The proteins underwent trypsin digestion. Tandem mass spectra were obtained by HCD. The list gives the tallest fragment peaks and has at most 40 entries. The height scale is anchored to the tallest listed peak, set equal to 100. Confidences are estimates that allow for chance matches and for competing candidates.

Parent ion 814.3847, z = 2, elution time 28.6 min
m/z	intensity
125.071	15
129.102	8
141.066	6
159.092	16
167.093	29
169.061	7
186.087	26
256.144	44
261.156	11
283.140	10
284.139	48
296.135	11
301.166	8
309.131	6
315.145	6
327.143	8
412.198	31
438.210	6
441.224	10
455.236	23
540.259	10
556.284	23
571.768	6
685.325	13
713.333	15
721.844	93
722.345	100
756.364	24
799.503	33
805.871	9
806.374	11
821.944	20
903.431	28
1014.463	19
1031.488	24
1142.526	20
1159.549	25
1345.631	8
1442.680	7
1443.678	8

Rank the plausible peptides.
ANPWQQFAETH[Carbamidomethyl]NK (0.90)

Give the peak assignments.
722.345: y11++ isotope
721.844: y11++
284.139: int PW
256.144: int PW-CO
412.198: int PWQ
903.431: y7
186.087: b2
1159.549: y9
1031.488: y8
756.364: y6
455.236: y3
556.284: y4
1142.526: y9-NH3
1014.463: y8-NH3
159.092: imm. W
713.333: y11-NH3++
685.325: y5
806.374: prec-NH3++ isotope
261.156: y2
296.135: int TH[Carbamidomethyl]
283.140: b3
540.259: int PWQQ
805.871: prec-NH3++
1345.631: y10
1443.678: y11 isotope
129.102: y1-H2O
169.061: b2-NH3
1442.680: y11
315.145: int WQ
309.131: int H[Carbamidomethyl]N
571.768: y9-NH3++
438.210: y3-NH3

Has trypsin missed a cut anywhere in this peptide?
It has none.

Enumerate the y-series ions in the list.
y2, y3, y4, y5, y6, y7, y8, y9, y10 and y11.

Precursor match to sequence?
Referenced to the computed m/z of 814.3842, the error is +0.6 ppm.

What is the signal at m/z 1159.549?
mz=1159.549; ion=y9; description=the last 9 residues (QQFAETHNK), charge 1+